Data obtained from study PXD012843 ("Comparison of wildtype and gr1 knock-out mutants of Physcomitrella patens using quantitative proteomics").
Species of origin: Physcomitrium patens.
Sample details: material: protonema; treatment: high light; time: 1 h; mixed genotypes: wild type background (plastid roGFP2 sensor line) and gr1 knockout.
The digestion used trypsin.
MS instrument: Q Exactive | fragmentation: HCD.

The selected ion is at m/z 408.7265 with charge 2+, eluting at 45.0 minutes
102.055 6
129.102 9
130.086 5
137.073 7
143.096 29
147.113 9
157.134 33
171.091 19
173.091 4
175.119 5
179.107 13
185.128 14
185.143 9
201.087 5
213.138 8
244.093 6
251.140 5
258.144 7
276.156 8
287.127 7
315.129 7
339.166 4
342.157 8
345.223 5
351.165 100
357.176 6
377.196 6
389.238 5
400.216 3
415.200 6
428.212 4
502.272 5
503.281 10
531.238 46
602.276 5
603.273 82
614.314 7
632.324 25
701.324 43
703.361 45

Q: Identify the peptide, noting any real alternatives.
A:
1) LAENLEK [very strong]

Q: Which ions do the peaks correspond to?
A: imm. E at 102.055, y1-H2O at 129.102, y1-NH3 at 130.086, y1 at 147.113, a2 at 157.134, b2 at 185.128, y2-H2O at 258.144, y2 at 276.156, internal AEN at 315.129, internal ENL-H2O at 339.166, internal ENL at 357.176, y3 at 389.238, precursor-NH3++ at 400.216, b4 at 428.212, y4 at 503.281, y5-H2O at 614.314, y5 at 632.324, y6 at 703.361

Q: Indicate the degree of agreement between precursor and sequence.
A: The calculated m/z equals 408.7267; accordingly, the error equals -0.5 ppm.

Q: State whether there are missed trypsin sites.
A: None present.